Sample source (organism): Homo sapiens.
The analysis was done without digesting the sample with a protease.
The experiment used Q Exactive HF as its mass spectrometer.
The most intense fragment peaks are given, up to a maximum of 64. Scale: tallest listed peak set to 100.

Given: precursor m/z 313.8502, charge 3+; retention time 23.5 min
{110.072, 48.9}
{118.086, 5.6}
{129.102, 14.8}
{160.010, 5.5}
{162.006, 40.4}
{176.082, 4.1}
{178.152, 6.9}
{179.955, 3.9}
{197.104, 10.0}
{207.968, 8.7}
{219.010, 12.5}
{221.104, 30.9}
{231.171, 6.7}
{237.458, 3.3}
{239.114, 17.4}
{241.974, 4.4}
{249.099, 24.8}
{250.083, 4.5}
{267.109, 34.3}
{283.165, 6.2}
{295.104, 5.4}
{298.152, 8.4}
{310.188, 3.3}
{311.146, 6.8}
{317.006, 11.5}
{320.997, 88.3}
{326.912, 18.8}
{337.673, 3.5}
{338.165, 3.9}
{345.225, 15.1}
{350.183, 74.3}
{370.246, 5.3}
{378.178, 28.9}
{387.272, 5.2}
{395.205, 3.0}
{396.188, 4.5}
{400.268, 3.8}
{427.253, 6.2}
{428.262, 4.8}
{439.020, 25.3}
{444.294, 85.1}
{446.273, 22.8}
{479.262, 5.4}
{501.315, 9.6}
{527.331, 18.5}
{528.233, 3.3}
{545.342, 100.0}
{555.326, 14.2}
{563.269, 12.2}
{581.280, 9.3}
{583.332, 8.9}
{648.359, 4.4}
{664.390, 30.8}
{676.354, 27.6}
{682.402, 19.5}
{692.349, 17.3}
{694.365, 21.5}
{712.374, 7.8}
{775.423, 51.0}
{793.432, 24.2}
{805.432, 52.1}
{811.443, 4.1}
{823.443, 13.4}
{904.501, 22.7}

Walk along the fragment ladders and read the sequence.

Precursor m/z 313.8502, charge 3+, neutral mass 938.529 Da.

Here is the y series, read from the C-terminus and starting from water plus a proton (19.018):
y1 118.086: +99.068 = V
y2 231.171: +113.085 = L/I
y3 387.272: +156.101 = R
y4 444.294: +57.022 = G
y5 545.342: +101.048 = T
y6 682.402: +137.060 = H
y7 811.443: +129.041 = E
Mass difference, last y ion to MH+: 128.09 = K

Peptide: KEHTGRLV | calculated mass: 938.530 Da. The masses do not tell L from I, so that choice is not read from the ladders.

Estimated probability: 99%
Assignments:
m/z 110.072: Imm-H
m/z 118.086: y1
m/z 231.171: y2
m/z 370.246: y3-NH3
m/z 378.178: b3-NH3
m/z 387.272: y3
m/z 395.205: b3
m/z 428.262: internal TGRL
m/z 444.294: y4
m/z 527.331: y5-H2O
m/z 545.342: y5
m/z 664.390: y6-H2O
m/z 682.402: y6
m/z 692.349: b6-NH3
m/z 793.432: y7-H2O
m/z 805.432: b7-NH3
m/z 811.443: y7